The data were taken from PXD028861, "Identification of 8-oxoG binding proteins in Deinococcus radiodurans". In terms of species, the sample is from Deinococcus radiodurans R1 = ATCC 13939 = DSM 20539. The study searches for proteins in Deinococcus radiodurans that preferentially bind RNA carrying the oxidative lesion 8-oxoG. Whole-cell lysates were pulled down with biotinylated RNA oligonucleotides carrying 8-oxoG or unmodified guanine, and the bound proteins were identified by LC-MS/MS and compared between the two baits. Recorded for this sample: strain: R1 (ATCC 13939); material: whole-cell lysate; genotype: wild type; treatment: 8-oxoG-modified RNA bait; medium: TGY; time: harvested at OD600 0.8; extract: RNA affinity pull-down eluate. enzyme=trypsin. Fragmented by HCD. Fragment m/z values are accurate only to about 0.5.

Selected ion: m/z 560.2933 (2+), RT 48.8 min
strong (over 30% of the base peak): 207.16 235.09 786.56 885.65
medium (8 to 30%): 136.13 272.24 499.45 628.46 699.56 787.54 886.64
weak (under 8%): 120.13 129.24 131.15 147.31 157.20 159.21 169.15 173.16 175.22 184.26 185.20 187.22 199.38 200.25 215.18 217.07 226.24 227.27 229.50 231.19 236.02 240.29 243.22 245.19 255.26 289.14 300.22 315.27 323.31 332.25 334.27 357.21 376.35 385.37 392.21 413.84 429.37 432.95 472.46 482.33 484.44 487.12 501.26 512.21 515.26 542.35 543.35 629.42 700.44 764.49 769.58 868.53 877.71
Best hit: AYVSAENLPR - 99%
Modifications: none
Molecular formula: C49H78N14O16
Calculated monoisotopic mass: 1118.5720 Da
Error: +0.0 ppm
Matched intensity: 74%
Backbone bonds with an ion: 8 of 9
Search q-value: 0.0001
Protein match: Small ribosomal subunit protein uS8 (rpsH, Q9RSL4)
Protein positions: 88-97
Protein's organism: Deinococcus radiodurans
Measured neutral mass: 1118.572 Da
Order not shown by the fragments: A1-Y2
Peak identities: 136.13 Imm-Y, 157.20 y1-H2O, 175.22 y1, 207.16 a2, 235.09 b2, 255.26 y2-NH3, 272.24 y2, 334.27 b3, 385.37 y3, 482.33 y4-NH3, 499.45 y4, 628.46 y5, 629.42 y5 isotope, 699.56 y6, 700.44 y6 isotope, 769.58 y7-NH3, 786.56 y7, 787.54 y7 isotope, 868.53 y8-NH3, 885.65 y8, 886.64 y8 isotope